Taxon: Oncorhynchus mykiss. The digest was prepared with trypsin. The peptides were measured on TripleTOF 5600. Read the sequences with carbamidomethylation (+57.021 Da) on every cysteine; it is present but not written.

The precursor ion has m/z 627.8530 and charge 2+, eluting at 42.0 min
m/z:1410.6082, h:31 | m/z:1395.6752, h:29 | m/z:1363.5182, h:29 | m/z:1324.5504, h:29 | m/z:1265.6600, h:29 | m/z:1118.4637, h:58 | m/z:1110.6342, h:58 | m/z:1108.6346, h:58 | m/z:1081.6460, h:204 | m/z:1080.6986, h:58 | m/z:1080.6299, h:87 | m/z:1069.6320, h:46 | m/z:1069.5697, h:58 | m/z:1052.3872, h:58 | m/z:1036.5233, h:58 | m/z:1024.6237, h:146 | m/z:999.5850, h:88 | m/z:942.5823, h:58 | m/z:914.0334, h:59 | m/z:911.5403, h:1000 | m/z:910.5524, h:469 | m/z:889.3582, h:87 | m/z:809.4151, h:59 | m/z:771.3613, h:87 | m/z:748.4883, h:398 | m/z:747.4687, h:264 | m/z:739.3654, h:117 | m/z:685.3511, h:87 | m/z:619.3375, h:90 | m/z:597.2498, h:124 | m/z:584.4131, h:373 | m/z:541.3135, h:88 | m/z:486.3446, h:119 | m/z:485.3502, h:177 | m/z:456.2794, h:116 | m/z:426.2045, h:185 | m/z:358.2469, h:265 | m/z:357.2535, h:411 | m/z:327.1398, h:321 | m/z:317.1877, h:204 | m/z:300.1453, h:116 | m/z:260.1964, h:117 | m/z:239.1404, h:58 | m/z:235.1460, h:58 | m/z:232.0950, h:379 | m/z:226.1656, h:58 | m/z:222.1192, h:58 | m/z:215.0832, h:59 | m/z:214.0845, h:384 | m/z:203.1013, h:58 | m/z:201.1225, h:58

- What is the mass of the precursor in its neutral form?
  First m/z − 1.00728, then × 2: 1253.691 Da.

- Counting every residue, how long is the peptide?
  11 residues long.

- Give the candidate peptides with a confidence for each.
  SSGLYYVKPLK (fairly confident)

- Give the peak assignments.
  214.0845	b3-H2O
232.0950	b3
260.1964	y2
357.2535	y3
426.2045	YYV internal
485.3502	y4
584.4131	y5
619.3375	parent-NH3 2+
747.4687	y6
910.5524	y7
1080.6299	y9